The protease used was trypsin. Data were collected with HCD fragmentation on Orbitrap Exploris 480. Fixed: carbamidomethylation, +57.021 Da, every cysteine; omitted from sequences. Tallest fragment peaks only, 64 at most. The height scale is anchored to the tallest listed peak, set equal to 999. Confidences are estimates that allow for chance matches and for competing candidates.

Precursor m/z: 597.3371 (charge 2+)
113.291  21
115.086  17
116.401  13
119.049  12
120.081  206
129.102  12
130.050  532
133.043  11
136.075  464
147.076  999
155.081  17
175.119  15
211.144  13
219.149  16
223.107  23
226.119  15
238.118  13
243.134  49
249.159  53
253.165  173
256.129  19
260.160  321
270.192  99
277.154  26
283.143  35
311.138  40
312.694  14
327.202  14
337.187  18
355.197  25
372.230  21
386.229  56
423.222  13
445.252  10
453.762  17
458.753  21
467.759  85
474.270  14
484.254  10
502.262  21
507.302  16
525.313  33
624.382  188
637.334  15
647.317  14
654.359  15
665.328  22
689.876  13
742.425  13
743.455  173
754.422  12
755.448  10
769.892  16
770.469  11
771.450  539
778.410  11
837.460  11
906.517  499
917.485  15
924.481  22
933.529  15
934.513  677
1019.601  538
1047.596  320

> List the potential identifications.
LRPGTVFYLQ 99%

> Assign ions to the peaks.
[(120.081, "immonium F"), (130.050, "y1-NH3"), (136.075, "immonium Y"), (147.076, "y1"), (155.081, "internal PG"), (238.118, "internal PGT-H2O"), (243.134, "y2-NH3"), (249.159, "internal YL-CO"), (253.165, "b2-NH3"), (256.129, "internal PGT"), (260.160, "y2"), (270.192, "b2"), (277.154, "internal YL"), (283.143, "internal FY-CO"), (311.138, "internal FY"), (312.694, "b6^2"), (355.197, "internal PGTV"), (386.229, "b7^2"), (423.222, "y3"), (458.753, "b8-H2O^2"), (467.759, "b8^2"), (502.262, "internal PGTVF"), (507.302, "b5-H2O"), (525.313, "b5"), (624.382, "b6"), (665.328, "internal PGTVFY"), (743.455, "a7"), (754.422, "b7-NH3"), (771.450, "b7"), (906.517, "a8"), (917.485, "b8-NH3"), (924.481, "y8"), (934.513, "b8"), (1019.601, "a9"), (1047.596, "b9")]

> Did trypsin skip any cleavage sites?
Zero missed sites.

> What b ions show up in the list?
b2, b5, b6, b7, b8 and b9.

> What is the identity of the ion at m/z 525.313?
m/z 525.313, ion b5, the first 5 residues (LRPGT), charge 1+.

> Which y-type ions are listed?
y1, y2, y3 and y8.